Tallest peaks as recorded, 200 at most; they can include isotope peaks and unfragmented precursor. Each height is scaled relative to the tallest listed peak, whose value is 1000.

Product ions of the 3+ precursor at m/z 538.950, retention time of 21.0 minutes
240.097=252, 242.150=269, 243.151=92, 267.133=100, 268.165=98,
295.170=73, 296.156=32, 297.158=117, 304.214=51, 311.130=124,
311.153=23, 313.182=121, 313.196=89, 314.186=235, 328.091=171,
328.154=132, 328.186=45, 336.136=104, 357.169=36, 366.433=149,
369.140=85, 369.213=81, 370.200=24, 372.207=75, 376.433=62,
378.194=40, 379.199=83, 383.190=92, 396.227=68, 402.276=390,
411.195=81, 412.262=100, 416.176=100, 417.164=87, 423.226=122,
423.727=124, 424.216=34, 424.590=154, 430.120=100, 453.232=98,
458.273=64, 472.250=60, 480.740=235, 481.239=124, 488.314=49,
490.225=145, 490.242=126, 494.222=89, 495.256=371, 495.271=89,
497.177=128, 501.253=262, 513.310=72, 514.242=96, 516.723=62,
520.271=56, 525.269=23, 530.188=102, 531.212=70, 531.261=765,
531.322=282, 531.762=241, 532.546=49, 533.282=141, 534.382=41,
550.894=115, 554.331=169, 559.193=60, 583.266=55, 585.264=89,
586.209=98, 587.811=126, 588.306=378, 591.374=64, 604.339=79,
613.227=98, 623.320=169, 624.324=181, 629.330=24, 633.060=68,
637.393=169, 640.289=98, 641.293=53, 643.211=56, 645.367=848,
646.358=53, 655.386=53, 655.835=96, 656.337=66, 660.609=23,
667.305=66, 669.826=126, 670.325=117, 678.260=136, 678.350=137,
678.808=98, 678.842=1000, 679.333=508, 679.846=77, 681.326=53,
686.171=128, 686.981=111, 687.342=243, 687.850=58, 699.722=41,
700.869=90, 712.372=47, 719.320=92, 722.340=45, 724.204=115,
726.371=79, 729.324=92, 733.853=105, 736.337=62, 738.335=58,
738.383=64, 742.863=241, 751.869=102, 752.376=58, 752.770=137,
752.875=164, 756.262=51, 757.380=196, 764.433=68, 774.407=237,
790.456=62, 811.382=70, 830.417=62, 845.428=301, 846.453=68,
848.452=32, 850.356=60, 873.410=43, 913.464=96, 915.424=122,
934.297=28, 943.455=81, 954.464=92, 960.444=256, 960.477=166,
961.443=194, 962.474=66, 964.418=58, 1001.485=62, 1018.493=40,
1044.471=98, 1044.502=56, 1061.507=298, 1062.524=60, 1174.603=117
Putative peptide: LQQALTDAENEVKR 99%
Molecular formula: C67H115N21O25
Calculated monoisotopic mass: 1613.8373 Da
Backbone bonds with an ion: 11 of 13
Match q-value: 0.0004
Precursor neutral mass: 1613.828 Da
Order taken from the database: V12-R14
Fragment ions: 402.276 = y3, 531.322 = y4, 645.367 = y5, 774.407 = y6, 845.428 = y7, 423.226 = y7++, 960.477 = y8, 480.740 = y8++, 1061.507 = y9, 531.261 = y9++, 1174.603 = y10, 587.811 = y10++, 623.320 = y11++, 687.342 = y12++, 501.253 = y13+++, 242.150 = b2, 370.200 = b3, 554.331 = b5, 655.386 = b6, 513.310 = y4-H2O, 314.186 = y5-H2O++, 757.380 = y6-NH3, 379.199 = y6-NH3++, 943.455 = y8-NH3, 1044.502 = y9-NH3, 678.350 = y12-H2O++, 678.842 = y12-NH3++, 742.863 = y13-NH3++, 424.216 = b4-NH3, 533.282 = p-NH3+++, 243.151 = b2 isotope, 423.727 = y7++ isotope, 481.239 = y8++ isotope, 531.762 = y9++ isotope, 687.850 = y12++ isotope

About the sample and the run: Organism of origin: Rattus norvegicus. Digested with trypsin. The peptides were measured on timsTOF Pro.